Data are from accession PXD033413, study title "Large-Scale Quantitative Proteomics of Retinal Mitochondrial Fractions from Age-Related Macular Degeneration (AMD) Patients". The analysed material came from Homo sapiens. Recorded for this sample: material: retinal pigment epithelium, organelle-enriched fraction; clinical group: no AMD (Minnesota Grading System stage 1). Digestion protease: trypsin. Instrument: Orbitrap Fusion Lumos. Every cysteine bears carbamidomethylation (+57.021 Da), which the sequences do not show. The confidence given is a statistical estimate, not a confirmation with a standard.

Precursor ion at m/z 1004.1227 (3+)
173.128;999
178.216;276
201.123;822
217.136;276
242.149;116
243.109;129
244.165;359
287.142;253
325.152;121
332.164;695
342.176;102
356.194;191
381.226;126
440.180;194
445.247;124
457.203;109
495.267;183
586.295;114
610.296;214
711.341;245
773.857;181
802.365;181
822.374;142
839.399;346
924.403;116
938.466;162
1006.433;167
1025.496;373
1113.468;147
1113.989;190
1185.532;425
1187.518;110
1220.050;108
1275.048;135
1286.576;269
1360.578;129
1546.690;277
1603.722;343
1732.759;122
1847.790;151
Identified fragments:
ion	m/z
a(2)	173.128
b(2)	201.123
b(3)	332.164
y(10)	1185.532
y(9)	1025.496
y(2)	244.165
y(7)	839.399
y(14)	1603.722
y(13)	1546.690
y(11)	1286.576
y(6)	711.341
y(5)	610.296
IQN internal	356.194
y(4)	495.267
y(13)++	773.857
y(14)++	802.365
y(8)	938.466
y(16)	1847.790
y(7)-NH3	822.374
y(22)-NH3++	1275.048
QN internal	243.109
y(3)	381.226
b(4)	445.247
y(15)	1732.759
y(16)++	924.403
IQ internal	242.149
QNVD internal	457.203
QNV internal	342.176
Candidate: SIMIQNVDVYDEGPYTCSVQTDNHPK [99%]
Chemical formula: C128H196N34O46S2
Monoisotopic mass: 3009.3484 Da
Mass error: -0.7 ppm
Share of listed intensity explained: 79%
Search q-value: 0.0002
Protein: Opioid-binding protein/cell adhesion molecule (OPCML, Q14982)
Location: 99-124
Organism: Homo sapiens
Peptide ends: one end was not made by the enzyme